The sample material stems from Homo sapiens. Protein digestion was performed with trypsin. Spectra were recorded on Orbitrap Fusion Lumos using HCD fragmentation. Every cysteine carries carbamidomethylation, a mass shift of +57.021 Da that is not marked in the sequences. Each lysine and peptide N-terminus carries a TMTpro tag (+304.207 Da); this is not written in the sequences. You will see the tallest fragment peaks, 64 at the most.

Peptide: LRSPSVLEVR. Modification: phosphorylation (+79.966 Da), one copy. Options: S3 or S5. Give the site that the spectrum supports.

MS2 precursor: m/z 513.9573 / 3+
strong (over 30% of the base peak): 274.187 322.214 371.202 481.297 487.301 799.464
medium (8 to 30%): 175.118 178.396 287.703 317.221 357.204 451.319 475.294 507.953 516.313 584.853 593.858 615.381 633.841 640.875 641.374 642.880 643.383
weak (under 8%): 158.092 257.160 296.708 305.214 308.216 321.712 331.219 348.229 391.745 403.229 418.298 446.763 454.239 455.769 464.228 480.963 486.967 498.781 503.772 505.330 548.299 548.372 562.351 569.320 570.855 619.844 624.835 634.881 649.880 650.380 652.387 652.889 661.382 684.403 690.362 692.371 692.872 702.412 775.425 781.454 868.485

LRS(ph)PSVLEVR, with S3 as the site. S3 fits b3++ at 371.202, y6 at 702.412 and y7 at 799.464; the alternative, S5, fails to.

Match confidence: 99%
Ion assignments: 175.118 = y1, 274.187 = y2, 403.229 = y3, 516.313 = y4, 615.381 = y5, 702.412 = y6, 799.464 = y7, 418.298 = b1, 287.703 = b2++, 371.202 = b3++, 569.320 = b7++, 633.841 = b8++, 158.092 = y1-NH3, 257.160 = y2-NH3, 684.403 = y6-H2O, 781.454 = y7-H2O, 868.485 = y8-H3PO4, 322.214 = b3-H3PO4++, 454.239 = b5-H2O++, 503.772 = b6-H2O++, 584.853 = b8-H3PO4++, 624.835 = b8-H2O++, 481.297 = parent-H3PO4+++, 507.953 = parent-H2O+++, 305.214 = cleaved tag